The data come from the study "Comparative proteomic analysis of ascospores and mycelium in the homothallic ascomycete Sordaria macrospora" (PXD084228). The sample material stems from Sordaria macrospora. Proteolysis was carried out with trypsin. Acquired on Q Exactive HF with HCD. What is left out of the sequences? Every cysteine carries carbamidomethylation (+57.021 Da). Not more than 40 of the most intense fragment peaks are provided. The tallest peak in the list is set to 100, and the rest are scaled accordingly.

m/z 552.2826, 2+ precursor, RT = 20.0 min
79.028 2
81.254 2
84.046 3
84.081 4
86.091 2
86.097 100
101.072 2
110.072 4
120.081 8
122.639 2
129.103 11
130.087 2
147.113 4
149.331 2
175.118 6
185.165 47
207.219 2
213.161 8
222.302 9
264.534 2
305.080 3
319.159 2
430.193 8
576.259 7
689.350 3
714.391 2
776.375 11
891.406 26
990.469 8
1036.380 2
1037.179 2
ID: IVDSLQT[Formyl]GDK [very likely]
Mods: formylation on T7
Formula: C46H78N12O19
Mass error: +0.0 ppm
Intensity explained: 83%
Backbone bonds with an ion: 7 of 9
Taxon: Sordaria macrospora
Measured neutral mass: 1102.551 Da
Order taken from the database: Q6-T7, G8-D9
Ion assignments: {"y1": 147.11, "y3": 319.16, "y5": 576.26, "y6": 689.35, "y7": 776.38, "y8": 891.41, "y9": 990.47, "b2": 213.16, "y1-H2O": 129.10, "y1-NH3": 130.09, "y4-H2O": 430.19, "a2": 185.17, "imm Q-NH3": 84.05, "imm K-NH3": 84.08, "imm L/I": 86.10, "imm Q": 101.07}